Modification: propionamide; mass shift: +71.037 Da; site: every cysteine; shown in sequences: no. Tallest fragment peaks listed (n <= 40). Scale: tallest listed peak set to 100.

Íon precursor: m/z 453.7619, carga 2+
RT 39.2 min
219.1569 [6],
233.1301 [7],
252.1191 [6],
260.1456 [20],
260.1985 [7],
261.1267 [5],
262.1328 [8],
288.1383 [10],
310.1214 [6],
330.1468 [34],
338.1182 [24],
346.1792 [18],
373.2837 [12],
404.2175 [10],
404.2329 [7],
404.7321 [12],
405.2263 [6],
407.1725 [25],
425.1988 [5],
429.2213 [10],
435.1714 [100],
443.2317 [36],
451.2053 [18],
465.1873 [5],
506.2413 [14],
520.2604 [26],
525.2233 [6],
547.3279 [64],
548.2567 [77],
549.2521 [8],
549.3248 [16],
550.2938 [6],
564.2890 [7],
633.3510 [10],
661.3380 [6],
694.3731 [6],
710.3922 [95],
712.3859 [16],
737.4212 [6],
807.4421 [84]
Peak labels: y2 = 260.1985 | y3 = 373.2837 | y6²⁺ = 404.2329 | internal PYC = 435.1714 | internal YCI = 451.2053 | y4 = 547.3279 | internal PYCI = 548.2567 | internal YCII = 564.2890 | internal PYCII = 661.3380 | y5 = 710.3922 | y6 = 807.4421
Plausible peptides: {"VPYCIIK": 0.99}
Modified residues: only the fixed ones | Calculated mass: 905.5045 Da | Matched intensity: 56% | Residues the ladder does not order: I6-K7

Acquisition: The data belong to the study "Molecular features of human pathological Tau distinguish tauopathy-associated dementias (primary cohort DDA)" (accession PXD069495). Organism: Homo sapiens. Experimental condition: material: cerebral cortex; clinical group: Alzheimer disease; extract: sarkosyl-insoluble fraction. Proteolysis was carried out with trypsin. Spectra were acquired on timsTOF Pro.